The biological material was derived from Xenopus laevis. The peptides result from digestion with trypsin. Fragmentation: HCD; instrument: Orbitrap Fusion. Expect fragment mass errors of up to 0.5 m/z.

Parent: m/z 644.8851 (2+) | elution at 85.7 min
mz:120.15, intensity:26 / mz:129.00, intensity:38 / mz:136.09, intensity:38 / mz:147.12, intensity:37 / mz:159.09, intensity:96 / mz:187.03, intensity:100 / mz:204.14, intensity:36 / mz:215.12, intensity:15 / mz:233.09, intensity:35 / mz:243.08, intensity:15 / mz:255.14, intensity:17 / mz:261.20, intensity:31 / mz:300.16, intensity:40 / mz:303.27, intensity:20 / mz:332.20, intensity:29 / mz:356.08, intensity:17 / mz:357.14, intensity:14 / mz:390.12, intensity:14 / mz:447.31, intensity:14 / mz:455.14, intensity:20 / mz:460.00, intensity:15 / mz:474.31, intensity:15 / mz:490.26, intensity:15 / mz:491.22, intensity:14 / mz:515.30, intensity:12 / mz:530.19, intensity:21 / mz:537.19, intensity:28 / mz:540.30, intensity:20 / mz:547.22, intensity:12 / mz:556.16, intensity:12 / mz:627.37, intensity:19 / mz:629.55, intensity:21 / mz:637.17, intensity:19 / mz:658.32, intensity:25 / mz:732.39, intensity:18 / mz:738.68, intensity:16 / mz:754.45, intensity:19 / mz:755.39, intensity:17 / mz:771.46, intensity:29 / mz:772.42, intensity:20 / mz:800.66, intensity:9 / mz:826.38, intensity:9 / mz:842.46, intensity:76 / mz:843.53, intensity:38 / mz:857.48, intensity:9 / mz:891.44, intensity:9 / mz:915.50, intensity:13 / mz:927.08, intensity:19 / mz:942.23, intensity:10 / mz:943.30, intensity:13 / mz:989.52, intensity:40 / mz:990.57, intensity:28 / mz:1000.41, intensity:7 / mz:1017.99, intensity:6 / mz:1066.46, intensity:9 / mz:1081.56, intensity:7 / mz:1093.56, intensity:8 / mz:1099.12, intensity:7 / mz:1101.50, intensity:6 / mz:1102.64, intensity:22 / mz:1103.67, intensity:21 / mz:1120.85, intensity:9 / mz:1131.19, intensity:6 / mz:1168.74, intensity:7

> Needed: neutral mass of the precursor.
Neutral mass: 1287.756 Da; formula: (m/z − 1.00728) × 2.

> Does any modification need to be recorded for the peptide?
Negative.

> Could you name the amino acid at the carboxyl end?
Residue: lysine (K).

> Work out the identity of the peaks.
147.12: y1 +K
204.14: y2 +G
303.27: y3 +V
530.19: y5 +NL
658.32: y6 +Q
771.46: y7 +I
842.46: y8 +A
989.52: y9 +F
1102.64: y10 +L
187.03: b2 +SV
300.16: b3 +L
447.31: b4 +F
129.00: y1-H2O
754.45: y7-NH3
159.09: a2
490.26: a5
120.15: imm(F)
843.53: y8 isotope
990.57: y9 isotope

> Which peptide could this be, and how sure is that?
1) SVLFAIQNLVGK (0.99)